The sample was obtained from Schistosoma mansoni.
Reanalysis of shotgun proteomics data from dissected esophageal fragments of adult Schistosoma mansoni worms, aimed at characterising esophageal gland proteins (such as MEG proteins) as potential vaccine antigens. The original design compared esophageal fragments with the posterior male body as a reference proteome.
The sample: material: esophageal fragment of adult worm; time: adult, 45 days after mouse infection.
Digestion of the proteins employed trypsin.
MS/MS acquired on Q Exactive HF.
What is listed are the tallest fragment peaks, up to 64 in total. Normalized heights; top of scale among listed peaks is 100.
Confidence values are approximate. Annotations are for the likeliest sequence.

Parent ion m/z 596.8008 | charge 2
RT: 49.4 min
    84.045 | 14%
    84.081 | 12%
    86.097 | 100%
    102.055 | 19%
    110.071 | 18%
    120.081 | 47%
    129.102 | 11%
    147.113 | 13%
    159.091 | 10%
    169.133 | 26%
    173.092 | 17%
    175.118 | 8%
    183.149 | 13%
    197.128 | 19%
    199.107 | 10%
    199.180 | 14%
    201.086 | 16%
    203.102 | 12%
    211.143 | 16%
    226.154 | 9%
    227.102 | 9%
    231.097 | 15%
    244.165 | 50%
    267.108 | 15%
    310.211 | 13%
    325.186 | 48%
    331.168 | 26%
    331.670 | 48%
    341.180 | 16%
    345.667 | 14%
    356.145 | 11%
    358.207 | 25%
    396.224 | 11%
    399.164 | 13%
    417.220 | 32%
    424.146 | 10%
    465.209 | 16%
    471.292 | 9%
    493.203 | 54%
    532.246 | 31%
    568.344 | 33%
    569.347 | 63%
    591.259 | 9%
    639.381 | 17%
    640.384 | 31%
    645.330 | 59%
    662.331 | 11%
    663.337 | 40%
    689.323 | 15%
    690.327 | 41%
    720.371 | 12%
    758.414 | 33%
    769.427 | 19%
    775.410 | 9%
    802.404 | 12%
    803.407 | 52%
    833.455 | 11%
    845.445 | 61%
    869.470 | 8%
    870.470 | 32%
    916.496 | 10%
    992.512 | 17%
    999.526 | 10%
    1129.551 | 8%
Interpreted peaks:
y1 +R	175.118
y3 +QN	417.220
y4 +D	532.246
y5 +I	645.330
y6 +L	758.414
y7 +S	845.445
y8 +F	992.512
b2 +EA	201.086
a1	102.055
a2	173.092
immonium E-18	84.045
immonium L/I	86.097
immonium F	120.081
Peptide matches:
1. EAFSLIDQNR [99%]
Matched intensity: 31%
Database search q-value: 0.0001
Source protein: Myosin regulatory light chain, putative (G4LUD9)
Precursor neutral mass: 1191.587 Da